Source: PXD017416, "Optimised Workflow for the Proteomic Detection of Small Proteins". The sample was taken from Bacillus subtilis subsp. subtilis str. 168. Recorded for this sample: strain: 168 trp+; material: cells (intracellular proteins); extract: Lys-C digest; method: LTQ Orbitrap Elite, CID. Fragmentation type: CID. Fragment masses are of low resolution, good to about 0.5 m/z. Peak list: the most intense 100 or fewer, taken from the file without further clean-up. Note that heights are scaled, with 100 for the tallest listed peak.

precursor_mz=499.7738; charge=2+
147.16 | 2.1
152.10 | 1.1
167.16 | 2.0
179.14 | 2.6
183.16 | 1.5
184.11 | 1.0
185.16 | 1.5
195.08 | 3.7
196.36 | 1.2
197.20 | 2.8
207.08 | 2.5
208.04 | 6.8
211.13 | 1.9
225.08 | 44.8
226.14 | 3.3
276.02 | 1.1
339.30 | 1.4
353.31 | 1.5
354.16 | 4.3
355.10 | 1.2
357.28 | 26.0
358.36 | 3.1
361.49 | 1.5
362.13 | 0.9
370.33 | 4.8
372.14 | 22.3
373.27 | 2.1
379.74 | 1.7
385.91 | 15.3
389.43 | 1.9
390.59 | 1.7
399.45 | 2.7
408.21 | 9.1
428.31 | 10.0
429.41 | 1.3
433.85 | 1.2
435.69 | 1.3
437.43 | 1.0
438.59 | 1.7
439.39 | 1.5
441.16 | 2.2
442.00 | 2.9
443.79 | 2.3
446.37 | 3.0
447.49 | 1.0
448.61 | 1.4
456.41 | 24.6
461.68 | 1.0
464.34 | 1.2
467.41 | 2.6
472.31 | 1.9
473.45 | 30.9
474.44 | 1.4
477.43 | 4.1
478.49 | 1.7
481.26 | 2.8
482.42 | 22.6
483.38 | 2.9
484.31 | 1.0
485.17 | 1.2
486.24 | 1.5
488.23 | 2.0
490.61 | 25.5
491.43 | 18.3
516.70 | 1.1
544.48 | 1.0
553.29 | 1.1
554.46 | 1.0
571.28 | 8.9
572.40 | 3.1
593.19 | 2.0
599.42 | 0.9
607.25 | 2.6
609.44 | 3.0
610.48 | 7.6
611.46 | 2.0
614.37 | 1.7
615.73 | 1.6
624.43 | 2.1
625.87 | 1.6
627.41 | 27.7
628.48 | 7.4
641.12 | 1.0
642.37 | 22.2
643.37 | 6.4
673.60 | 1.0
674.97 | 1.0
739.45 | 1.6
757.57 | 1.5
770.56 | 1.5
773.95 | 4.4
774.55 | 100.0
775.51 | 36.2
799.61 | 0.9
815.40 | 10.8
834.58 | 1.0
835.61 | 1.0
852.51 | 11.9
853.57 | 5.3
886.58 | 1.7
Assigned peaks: {"147.16": "y1", "357.28": "y3", "428.31": "y4", "627.41": "y6", "774.55": "y7", "456.41": "y8^2", "225.08": "b2", "372.14": "b3", "571.28": "b5", "642.37": "b6", "852.51": "b8", "609.44": "y6-H2O", "610.48": "y6-NH3", "207.08": "b2-H2O", "354.16": "b3-H2O", "624.43": "b6-H2O", "197.20": "a2", "490.61": "p-H2O^2", "355.10": "b3-H2O isotope", "358.36": "y3 isotope", "373.27": "b3 isotope", "429.41": "y4 isotope", "572.40": "b5 isotope", "611.46": "y6-NH3 isotope", "628.48": "y6 isotope", "643.37": "b6 isotope", "775.51": "y7 isotope", "853.57": "b8 isotope"}
Possible identities:
1. SHFQAAPIK - near certain
Modified residues: none | Chemical formula: C46H71N13O12 | Theoretical neutral mass: 997.5345 Da | Cleavages seen: 6 of 8 | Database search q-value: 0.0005 | Taxon: Bacillus subtilis | Measured neutral mass: 997.533 Da | Residues the ladder does not order: Q4-A5, P7-I8